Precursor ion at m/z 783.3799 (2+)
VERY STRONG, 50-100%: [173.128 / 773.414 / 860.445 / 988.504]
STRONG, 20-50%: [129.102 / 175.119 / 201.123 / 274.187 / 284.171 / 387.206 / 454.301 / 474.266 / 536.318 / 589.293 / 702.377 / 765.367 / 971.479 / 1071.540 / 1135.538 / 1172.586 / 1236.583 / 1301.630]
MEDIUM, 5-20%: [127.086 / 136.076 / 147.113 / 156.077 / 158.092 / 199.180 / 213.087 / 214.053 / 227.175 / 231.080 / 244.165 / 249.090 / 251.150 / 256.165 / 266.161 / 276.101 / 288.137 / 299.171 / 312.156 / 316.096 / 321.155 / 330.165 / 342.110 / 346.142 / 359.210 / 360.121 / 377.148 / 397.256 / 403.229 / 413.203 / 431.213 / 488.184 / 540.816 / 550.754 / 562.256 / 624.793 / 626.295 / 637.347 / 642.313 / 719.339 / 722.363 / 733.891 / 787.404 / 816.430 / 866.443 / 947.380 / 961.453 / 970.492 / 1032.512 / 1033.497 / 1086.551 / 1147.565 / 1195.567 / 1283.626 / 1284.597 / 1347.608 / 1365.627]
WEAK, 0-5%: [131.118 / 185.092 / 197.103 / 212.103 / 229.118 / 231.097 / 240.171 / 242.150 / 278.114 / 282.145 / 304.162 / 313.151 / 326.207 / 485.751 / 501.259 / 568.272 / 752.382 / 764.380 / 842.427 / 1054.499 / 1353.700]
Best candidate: TVETM[+15.9949]QSALDAEVR
Certainty: confident
Not ruled out: nothing close
Modifications: oxidation on M5
Molecular formula: C63H108N18O26S
Precursor error: +3.2 ppm
Intensity explained: 60%
Backbone bonds with an ion: 12 of 13
Precursor neutral mass: 1564.745 Da
Order taken from the database: T1-V2
Identified fragments: y_1 at 175.119; y_2 at 274.187; y_3 at 403.229; y_4 at 474.266; y_5 at 589.293; y_6 at 702.377; y_7 at 773.414; y_8 at 860.445; y_9 at 988.504; y_10 at 1135.538; y_10 2+ at 568.272; y_11 at 1236.583; y_12 at 1365.627; b_2 at 201.123; b_3 at 330.165; b_4 at 431.213; y_1-NH3 at 158.092; y_8-H2O at 842.427; y_9-H2O at 970.492; y_9-NH3 at 971.479; y_9-H2O 2+ at 485.751; y_10-CH4SO at 1071.540; y_11-CH4SO at 1172.586; y_12-CH4SO at 1301.630; y_12-H2O at 1347.608; b_3-H2O at 312.156; b_4-H2O at 413.203; a_2 at 173.128; int. ET-H2O at 213.087; int. VE at 229.118; int. TM[+15.9949]-H2O at 231.080; int. ET at 231.097; int. TM[+15.9949] at 249.090; int. M[+15.9949]Q at 276.101; int. TM[+15.9949]Q at 377.148

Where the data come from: The sample under study is from Homo sapiens. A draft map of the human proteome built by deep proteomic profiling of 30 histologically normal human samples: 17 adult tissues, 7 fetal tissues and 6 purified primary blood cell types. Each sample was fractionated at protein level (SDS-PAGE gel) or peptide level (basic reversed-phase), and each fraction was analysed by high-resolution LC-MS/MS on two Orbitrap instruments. The sample: clinical group: histologically normal; time: fetal; material: liver; extract: basic reversed-phase peptide fractionation; method: basic reversed-phase fractionation, LTQ Orbitrap Elite; fraction: 31. Peptides were produced with trypsin as the protease. The peptide ions were fragmented by HCD.